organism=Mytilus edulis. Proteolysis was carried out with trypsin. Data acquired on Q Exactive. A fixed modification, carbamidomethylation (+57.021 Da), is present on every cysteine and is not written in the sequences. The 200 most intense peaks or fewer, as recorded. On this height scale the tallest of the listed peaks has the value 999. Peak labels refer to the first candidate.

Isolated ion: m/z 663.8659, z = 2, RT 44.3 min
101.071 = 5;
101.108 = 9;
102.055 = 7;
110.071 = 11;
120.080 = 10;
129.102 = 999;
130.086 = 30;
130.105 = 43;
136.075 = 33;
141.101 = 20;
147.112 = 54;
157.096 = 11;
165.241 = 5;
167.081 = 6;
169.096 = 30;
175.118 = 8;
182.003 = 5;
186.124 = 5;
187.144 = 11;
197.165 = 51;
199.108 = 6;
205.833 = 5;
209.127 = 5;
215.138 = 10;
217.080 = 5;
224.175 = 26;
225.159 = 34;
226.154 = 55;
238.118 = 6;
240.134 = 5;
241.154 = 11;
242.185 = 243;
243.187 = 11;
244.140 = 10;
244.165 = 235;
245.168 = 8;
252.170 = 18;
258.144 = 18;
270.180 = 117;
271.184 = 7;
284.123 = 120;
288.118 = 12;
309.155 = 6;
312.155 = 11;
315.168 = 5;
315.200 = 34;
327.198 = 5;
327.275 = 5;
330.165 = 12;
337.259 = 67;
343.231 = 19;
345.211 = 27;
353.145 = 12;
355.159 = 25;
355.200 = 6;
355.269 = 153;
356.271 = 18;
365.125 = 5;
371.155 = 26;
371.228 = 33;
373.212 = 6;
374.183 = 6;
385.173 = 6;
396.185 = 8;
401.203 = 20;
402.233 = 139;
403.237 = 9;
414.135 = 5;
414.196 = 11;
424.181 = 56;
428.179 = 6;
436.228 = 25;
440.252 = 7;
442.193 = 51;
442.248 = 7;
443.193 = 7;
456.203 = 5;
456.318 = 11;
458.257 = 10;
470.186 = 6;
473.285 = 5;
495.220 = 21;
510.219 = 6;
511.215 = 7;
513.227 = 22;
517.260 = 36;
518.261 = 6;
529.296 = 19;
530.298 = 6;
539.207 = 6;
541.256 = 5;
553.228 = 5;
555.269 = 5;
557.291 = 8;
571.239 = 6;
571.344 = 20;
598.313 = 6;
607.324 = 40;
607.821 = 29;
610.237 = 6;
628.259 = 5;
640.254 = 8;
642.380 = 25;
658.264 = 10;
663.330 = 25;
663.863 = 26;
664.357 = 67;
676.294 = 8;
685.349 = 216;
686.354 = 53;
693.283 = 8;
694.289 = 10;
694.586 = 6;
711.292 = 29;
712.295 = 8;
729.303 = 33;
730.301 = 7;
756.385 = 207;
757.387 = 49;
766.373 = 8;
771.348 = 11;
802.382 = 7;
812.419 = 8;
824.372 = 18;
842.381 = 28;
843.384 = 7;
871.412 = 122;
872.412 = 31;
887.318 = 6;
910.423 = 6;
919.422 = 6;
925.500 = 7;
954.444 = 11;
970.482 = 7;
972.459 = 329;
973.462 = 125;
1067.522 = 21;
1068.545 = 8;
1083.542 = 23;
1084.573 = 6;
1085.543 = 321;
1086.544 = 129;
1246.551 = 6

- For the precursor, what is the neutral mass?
  Result 1325.717 Da; calc: (m/z − 1.00728) × 2.

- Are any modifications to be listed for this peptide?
  Nope.

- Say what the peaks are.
  147.11 y1 | 244.17 y2 | 315.20 y3 | 402.23 y4 | 517.26 y5 | 685.35 y7 | 756.39 y8 | 871.41 y9 | 972.46 y10 | 1085.54 y11 | 607.32 y12++ | 242.19 b2 | 355.27 b3 | 456.32 b4 | 571.34 b5 | 642.38 b6 | 925.50 b9 | 129.10 y1-H2O | 130.09 y1-NH3 | 226.15 y2-H2O | 954.44 y10-H2O | 598.31 y12-H2O++ | 224.18 b2-H2O | 225.16 b2-NH3 | 337.26 b3-H2O | 327.28 a3 | 663.86 precursor++ | 141.10 AP-CO internal | 169.10 AP internal | 187.14 IT-CO internal | 215.14 IT internal | 217.08 TD internal | 240.13 APA internal | 284.12 DAP internal | 288.12 TDA internal | 312.16 ITD-H2O internal | 330.17 ITD internal | 343.23 KIT internal | 355.16 DAPA internal | 371.16 PADS internal | 385.17 TDAP internal | 401.20 ITDA internal | 442.19 PADSA internal | 458.26 KITD internal | 101.11 Imm-K | 130.11 y1-H2O M+1 | 243.19 b2 M+1 | 245.17 y2 M+1 | 356.27 b3 M+1 | 403.24 y4 M+1 | 443.19 PADSA internal M+1 | 518.26 y5 M+1 | 607.82 y12++ M+1 | 686.35 y7 M+1 | 757.39 y8 M+1 | 872.41 y9 M+1 | 973.46 y10 M+1 | 1086.54 y11 M+1

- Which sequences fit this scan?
  LKITDAPADSAPK
ID confidence: 99%
Could also be: none close